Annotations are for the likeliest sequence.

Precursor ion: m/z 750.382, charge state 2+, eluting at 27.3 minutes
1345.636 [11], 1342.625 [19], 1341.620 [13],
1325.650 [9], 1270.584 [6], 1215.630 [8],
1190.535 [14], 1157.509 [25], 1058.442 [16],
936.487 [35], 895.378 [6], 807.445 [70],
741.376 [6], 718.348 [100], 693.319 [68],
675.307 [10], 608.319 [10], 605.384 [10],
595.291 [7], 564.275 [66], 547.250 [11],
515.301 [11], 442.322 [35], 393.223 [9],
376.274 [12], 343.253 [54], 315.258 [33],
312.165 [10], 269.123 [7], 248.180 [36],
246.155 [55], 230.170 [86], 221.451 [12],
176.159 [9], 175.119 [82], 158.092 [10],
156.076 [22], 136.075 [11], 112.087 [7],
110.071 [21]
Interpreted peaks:
ion	m/z
y1 +R	175.119
y4 +PYE	564.275
y5 +E	693.319
y7 +SD	895.378
y8 +Y	1058.442
y9 +V	1157.509
b1 +(tmt)-I	343.253
b2 +V	442.322
b3 +Y	605.384
b5 +SD	807.445
b6 +E	936.487
b9 +PYE	1325.650
y1-NH3	158.092
y4-NH3	547.250
y5-H2O	675.307
a1	315.258
prec-H2O(2+)	741.376
immonium R-NH3	112.087
immonium Y	136.075
tag ion	230.170
Peptide candidates:
1. (tmt)-IVYSDEPYER (prob. 0.99)
PTMs: a TMT 6/10/11-plex tag on the N-terminus; Chemical formula: C65[13C]4H103N14[15N]O22; Calculated mass: 1498.7507 Da; Matched intensity: 62%; Backbone bonds with an ion: 6 of 9; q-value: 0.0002; Neutral mass: 1498.749 Da

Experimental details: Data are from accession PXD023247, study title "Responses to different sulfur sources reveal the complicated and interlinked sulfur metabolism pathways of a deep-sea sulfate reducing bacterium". The origin of the sample is Oceanidesulfovibrio marinus. The sample: run type: fraction series; strain: CS1; material: cells. The protein sample was treated with trypsin for digestion. Precursors were fragmented using HCD; instrument: Q Exactive Plus.